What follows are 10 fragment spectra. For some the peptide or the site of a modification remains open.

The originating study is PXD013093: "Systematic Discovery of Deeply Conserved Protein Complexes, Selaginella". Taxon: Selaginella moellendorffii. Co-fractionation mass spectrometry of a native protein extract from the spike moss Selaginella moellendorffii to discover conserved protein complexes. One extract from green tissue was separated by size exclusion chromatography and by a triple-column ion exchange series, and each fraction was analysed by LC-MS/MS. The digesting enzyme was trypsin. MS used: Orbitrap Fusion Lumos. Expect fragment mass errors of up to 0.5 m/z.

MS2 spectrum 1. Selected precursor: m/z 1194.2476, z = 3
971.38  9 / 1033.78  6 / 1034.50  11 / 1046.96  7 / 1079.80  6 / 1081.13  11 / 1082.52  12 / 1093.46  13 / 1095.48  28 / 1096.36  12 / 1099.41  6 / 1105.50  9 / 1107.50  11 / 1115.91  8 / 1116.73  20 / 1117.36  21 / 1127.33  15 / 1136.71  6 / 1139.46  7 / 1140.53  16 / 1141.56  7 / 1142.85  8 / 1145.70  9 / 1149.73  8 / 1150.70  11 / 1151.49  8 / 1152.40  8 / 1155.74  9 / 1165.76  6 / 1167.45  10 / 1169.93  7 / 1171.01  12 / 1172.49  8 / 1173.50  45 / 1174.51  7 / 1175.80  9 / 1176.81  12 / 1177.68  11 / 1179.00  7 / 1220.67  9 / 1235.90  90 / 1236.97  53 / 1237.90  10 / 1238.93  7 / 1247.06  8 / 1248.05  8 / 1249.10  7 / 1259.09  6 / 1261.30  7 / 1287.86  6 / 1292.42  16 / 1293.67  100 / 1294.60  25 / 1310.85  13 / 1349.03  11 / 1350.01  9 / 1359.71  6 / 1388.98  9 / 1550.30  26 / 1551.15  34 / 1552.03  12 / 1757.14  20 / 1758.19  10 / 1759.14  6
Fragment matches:
b18-H2O++ 971.38
y8-H2O 1033.78
b20++ 1081.13
b21++ 1116.73
y20++ 1149.73
b11 1169.93
b22++ 1173.50
y10 1235.90
y10 13C 1236.97
y11 1349.03
y11 13C 1350.01
b16 1757.14
b16 13C 1758.19
Hits: {"SELQIAGPDEEIM[+15.9949]DLVTTSDAIPSWLTEDFIK selected as M+1": "very low, 35%"}

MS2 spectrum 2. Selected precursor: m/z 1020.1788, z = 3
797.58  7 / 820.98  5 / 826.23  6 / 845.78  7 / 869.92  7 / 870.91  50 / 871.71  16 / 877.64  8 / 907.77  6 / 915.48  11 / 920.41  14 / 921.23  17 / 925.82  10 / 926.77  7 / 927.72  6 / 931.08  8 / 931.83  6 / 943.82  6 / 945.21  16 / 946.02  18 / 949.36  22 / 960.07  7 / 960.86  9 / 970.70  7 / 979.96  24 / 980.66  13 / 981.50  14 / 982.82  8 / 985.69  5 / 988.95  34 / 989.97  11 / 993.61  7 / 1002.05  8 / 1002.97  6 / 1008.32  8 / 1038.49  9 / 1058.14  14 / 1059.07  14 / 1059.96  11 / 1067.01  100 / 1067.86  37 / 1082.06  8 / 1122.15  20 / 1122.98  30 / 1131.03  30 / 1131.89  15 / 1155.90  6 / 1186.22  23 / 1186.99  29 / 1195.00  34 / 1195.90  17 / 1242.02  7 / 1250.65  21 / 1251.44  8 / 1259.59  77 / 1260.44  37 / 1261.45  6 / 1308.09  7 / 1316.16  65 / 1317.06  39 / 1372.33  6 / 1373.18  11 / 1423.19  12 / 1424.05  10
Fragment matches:
b7 797.58
y25+++ 949.36
y17++ 988.95
y18++ 1038.49
y19++ 1067.01
y20++ or b20++ 1131.03
b21-H2O++ or y21-H2O++ 1186.22
y21++ or b21++ 1195.00
y22++ 1259.59
y23++ 1316.16
y25++ 1423.19
Hits: {"VLTILEQQGVDYETVN[+0.9840]VLDEEHNSGVR selected as M+1": "very low, 25%", "VLTILEQQGVDYETVNVLDEEHN[+0.9840]SGVR selected as M+1": "very low, 10%"}

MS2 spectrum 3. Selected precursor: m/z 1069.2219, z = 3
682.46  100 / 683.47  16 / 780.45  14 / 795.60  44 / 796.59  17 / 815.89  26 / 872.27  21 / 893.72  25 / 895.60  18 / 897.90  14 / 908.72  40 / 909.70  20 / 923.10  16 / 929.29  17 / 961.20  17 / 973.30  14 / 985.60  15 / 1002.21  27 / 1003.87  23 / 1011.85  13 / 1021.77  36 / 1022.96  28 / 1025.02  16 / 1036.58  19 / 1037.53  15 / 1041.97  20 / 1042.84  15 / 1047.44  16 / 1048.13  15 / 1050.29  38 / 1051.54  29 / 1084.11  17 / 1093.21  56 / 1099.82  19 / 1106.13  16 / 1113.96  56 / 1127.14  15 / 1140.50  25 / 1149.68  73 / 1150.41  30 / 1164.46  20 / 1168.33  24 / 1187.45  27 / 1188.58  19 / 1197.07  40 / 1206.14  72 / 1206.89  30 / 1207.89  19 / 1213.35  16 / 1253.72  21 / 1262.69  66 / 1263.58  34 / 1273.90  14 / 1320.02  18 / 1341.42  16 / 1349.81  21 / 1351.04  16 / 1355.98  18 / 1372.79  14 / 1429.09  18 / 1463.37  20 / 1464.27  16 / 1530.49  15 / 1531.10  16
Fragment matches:
y6 682.46
y6 13C 683.47
y7 795.60
y7 13C 796.59
y8 908.72
y8 13C 909.70
b17++ 929.29
y9 1021.77
y9 13C 1022.96
b19++ 1036.58
b20++ 1093.21
b21++ 1149.68
b22++ 1206.14
y11 or b23++ 1262.69
y12 1349.81
b25++ or b12-H2O 1355.98
b28++ 1530.49
Hits: {"TVFLGHQ[+0.9840]LDDFVADAIISQLLLLDAM[+15.9949]DSK": "low, 60%", "TVFLGHQLDDFVADAIISQ[+0.9840]LLLLDAM[+15.9949]DSK": "very low, 10%"}
Localization is not certain.

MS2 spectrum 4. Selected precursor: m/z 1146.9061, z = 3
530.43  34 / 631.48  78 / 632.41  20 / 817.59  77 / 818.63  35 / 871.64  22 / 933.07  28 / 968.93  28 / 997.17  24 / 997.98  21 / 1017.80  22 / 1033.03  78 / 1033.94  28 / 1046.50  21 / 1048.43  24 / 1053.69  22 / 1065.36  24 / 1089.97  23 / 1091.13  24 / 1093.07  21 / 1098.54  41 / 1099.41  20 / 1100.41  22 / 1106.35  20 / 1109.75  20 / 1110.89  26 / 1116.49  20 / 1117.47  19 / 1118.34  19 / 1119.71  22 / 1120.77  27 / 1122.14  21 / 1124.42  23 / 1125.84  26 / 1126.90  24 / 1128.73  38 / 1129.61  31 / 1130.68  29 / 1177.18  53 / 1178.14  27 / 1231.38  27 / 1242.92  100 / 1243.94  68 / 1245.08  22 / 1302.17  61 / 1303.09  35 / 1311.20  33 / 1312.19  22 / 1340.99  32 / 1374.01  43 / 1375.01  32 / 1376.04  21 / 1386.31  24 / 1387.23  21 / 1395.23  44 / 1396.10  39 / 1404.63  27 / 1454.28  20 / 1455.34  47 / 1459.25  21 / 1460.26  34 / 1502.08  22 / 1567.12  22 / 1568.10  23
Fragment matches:
y4 530.43
y5 631.48
y5 13C 632.41
y7 817.59
y7 13C 818.63
b9 871.64
b19++ 933.07
b20++ 968.93
b21++ 997.17
y9 1017.80
y11 1242.92
y11 13C 1243.94
y26++ or b14 1340.99
y12 1374.01
y12 13C 1375.01
y14 1502.08
b16 1567.12
b16 13C 1568.10
Hits: {"LISEAGGENPEAGDLLGQLAGAMPQSISVTPEER selected as M+2": "low, 50%", "LISEAGGEN[+0.9840]PEAGDLLGQLAGAMPQSISVTPEER selected as M+1": "very low, 30%", "LISEAGGENPEAGDLLGQ[+0.9840]LAGAMPQSISVTPEER selected as M+1": "very low, 10%"}
Deamidation and a 13C precursor both add about 1 Da.

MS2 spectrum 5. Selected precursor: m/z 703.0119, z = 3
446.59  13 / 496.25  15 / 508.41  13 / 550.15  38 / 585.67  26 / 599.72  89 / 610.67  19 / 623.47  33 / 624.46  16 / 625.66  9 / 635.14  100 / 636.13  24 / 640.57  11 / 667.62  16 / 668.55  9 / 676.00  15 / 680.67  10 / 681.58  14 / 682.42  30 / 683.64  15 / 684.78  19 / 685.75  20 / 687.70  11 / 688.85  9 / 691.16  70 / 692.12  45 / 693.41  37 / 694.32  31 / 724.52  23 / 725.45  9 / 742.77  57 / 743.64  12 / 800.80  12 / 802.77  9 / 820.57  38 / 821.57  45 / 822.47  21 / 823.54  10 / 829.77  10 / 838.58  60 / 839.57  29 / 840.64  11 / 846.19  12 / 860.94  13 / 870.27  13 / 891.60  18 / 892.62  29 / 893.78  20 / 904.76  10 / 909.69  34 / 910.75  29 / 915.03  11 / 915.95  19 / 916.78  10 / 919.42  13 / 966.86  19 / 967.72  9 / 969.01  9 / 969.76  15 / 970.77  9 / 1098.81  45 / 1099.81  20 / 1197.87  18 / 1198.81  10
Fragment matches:
y3 508.41
b10++ 550.15
b11++ 599.72
y4 623.47
y4 13C 624.46
b12++ 635.14
y5 724.52
y5 13C 725.45
b14++ 742.77
y6-H2O 820.57
y6-NH3 821.57
y6-NH3 13C 822.47
y6 838.58
y7-H2O 891.60
y7 909.69
y15++ 919.42
b17++ 966.86
b9 969.76
b9 13C 970.77
b10 1098.81
b10 13C 1099.81
b11 1197.87
b11 13C 1198.81
Hits: {"GLVVDKDELEVANTDWM[+15.9949]R selected as M+1": "fairly high, 85%", "GLVVDKDELEVAN[+0.9840]TDWM[+15.9949]R": "very low, 10%"}
Deamidation and a 13C precursor both add about 1 Da.

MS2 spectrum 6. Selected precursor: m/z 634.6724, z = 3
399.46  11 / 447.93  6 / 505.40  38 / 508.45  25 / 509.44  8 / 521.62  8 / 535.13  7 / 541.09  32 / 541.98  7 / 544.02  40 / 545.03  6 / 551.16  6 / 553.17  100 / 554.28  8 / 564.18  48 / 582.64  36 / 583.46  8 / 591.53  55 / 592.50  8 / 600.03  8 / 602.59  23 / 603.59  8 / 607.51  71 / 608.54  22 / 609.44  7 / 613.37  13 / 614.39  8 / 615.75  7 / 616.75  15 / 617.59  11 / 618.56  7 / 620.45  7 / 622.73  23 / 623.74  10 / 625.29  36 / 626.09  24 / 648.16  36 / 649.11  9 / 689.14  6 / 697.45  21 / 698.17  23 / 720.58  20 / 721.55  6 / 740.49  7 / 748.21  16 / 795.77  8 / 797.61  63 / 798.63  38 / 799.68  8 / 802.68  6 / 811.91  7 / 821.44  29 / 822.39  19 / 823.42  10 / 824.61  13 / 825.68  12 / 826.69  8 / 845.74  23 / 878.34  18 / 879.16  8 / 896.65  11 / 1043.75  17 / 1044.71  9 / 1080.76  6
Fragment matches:
b6++ 399.46
b7++ 447.93
y4 508.45
y4 13C 509.44
b9++ 541.09
y10++ 553.17
b10-H2O++ 582.64
b10++ 591.53
y5 607.51
y5 13C 608.54
b11++ 648.16
b12++ 697.45
y6 720.58
y6 13C 721.55
b13++ 748.21
b6 797.61
b6 13C 798.63
b15++ 878.34
b9 1080.76
Hits: {"FLHHVYPGETLVTLM[+15.9949]K selected as M+1": "high, 99%"}

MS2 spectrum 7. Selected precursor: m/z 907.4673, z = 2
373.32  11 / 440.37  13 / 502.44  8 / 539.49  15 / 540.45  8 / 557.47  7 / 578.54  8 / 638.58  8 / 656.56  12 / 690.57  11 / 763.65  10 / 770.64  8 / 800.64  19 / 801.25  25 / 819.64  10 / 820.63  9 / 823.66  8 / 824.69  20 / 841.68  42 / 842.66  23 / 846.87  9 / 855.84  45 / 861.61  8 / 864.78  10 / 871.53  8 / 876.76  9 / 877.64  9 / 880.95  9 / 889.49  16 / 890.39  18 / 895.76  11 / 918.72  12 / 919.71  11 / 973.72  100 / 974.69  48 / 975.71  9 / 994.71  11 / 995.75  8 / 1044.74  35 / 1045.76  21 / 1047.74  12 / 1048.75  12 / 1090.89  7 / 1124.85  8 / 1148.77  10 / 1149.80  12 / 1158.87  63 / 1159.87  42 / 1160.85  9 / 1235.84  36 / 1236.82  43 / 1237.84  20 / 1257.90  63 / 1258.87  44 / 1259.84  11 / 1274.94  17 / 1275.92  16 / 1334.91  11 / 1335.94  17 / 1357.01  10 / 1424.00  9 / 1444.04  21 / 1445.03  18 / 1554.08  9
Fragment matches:
b5-H2O 440.37
b6-H2O 539.49
b6 557.47
b7-H2O 638.58
b7 656.56
y7 763.65
b8 770.64
b9-H2O 823.66
b9-NH3 824.69
b9 841.68
b9 13C 842.66
y8 876.76
y9 973.72
y9 13C 974.69
y10 1044.74
y10 13C 1045.76
y11 1158.87
y11 13C 1159.87
y12 1257.90
y12 13C 1258.87
y13 1357.01
y14 1444.04
y14 13C 1445.03
Hits: {"N[+0.9840]GVVSVVNAPLSEEEAAK": "medium, 80%"}

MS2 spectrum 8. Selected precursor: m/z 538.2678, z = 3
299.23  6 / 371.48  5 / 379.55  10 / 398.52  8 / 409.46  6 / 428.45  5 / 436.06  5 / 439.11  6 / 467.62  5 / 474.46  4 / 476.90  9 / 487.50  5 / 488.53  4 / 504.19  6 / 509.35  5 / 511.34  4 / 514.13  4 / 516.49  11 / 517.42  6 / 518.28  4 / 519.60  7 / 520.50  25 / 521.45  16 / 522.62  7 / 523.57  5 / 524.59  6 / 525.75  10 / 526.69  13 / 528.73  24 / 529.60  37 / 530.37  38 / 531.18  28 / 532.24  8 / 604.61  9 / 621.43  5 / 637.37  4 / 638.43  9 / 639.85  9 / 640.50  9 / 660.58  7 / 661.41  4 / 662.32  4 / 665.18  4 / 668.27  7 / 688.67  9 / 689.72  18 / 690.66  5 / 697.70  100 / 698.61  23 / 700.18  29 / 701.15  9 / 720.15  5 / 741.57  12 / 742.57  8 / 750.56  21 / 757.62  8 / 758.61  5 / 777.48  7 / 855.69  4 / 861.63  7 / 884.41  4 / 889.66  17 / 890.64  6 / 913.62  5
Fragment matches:
y7++ 379.55
b9++ 476.90
b10-H2O++ 516.49
b10++ 525.75
y11++ 604.61
y12++ 639.85
y13++ or b13++ 697.70
Hits: {"SMDATVHLPPPTM[+15.9949]AK selected as M+1": "fairly high, 95%"}

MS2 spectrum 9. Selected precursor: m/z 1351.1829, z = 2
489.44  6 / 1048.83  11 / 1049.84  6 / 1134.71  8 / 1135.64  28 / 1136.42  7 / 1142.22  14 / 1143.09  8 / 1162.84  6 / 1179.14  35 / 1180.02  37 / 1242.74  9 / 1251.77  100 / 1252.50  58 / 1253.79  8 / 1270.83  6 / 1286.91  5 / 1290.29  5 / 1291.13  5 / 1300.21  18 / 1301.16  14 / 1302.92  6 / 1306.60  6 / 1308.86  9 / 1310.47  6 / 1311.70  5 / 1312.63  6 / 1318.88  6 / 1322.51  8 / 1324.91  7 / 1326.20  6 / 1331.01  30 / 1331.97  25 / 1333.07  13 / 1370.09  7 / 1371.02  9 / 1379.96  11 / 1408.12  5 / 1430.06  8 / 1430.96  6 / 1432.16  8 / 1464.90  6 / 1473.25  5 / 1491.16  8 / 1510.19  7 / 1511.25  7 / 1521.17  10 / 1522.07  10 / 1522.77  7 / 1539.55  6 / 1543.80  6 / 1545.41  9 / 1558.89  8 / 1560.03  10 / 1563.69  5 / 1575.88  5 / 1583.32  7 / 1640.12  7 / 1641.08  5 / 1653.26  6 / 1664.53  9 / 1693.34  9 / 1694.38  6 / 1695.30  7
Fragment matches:
y5 489.44
y10 1048.83
y10 13C 1049.84
y11 1162.84
b13 1270.83
y13 1331.01
y13 13C 1331.97
b14 1370.09
y14 1430.06
y14 13C 1430.96
y15 1558.89
Hits: {"TPPPTGPAGFFAEVPANPSFIDGVASR selected as M+2": "low, 55%"}

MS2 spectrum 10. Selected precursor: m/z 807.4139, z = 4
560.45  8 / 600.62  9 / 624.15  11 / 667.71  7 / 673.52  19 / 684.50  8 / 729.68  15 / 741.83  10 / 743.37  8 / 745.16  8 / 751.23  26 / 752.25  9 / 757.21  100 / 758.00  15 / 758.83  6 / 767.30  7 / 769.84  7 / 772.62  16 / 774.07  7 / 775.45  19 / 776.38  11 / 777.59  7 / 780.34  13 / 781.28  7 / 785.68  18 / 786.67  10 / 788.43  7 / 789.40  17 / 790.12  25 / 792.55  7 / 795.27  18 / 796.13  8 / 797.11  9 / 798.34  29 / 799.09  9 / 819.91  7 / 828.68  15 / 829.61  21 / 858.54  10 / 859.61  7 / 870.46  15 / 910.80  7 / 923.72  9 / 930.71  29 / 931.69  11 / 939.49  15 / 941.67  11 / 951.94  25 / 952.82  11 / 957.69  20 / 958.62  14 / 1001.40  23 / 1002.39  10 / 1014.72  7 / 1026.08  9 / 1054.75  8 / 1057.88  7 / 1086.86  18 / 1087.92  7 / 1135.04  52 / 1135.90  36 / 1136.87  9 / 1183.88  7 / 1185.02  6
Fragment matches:
b7 or y21+++ 757.21
y15++ 819.91
b8 858.54
y16++ 870.46
b9-H2O 939.49
y17++ 951.94
y18++ or y9-NH3 1001.40
y20++ 1086.86
y21++ 1135.04
Hits: {"AGHVNYDTVPGIVYTHPEVASVGKTEEQ[+0.9840]VK selected as M+1": "low, 55%", "AGHVNYDTVPGIVYTHPEVASVGKTEEQVK selected as M+2": "very low, 20%"}
Deamidation and a 13C precursor both add about 1 Da.